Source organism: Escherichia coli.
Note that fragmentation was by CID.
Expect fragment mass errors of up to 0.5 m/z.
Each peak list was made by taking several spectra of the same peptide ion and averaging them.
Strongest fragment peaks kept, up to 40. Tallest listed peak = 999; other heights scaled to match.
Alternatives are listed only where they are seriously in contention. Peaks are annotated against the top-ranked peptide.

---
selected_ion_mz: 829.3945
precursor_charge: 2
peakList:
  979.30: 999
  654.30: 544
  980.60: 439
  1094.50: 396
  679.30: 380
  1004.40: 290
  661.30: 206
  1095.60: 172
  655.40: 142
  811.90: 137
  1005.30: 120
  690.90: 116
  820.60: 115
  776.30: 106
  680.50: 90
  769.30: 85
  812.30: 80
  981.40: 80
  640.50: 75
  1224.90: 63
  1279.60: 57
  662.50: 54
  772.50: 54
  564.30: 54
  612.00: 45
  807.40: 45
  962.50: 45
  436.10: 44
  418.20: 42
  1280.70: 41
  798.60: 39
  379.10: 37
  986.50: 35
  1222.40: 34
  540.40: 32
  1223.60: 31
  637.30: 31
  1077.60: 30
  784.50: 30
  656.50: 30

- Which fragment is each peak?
  540.40 is y4, 654.30 is y5 +N, 769.30 is y6 +D, 979.30 is y8 +PL, 1094.50 is y9 +D, 612.00 is y10++ +K, 1279.60 is y11 +G, 640.50 is y11++, 690.90 is y12++ +T, 772.50 is y13++ +Y, 379.10 is b4, 436.10 is b5 +G, 564.30 is b6 +K, 679.30 is b7 +D, 776.30 is b8 +P, 1004.40 is b10 +LD, 637.30 is y5-NH3, 962.50 is y8-NH3, 1077.60 is y9-NH3, 418.20 is b5-H2O, 661.30 is b7-H2O, 986.50 is b10-H2O, 820.60 is prec-H2O++, 655.40 is y5 isotope, 1005.30 is b10 isotope, 1095.60 is y9 isotope, 1280.70 is y11 isotope

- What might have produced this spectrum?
  * GGYTGKDPLDNTYTR: 0.99

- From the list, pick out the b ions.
  b4, b5, b6, b7, b8 and b10.

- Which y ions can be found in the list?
  y4, y5, y6, y8, y9, y10, y11, y12 and y13.

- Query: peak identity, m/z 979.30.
  For m/z 979.30, the assignment is y8: the last 8 residues (PLDNTYTR), charge 1+.

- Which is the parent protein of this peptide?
  Periplasmic oligopeptide-binding protein OppA (oppA, P23843), residues 522 to 536.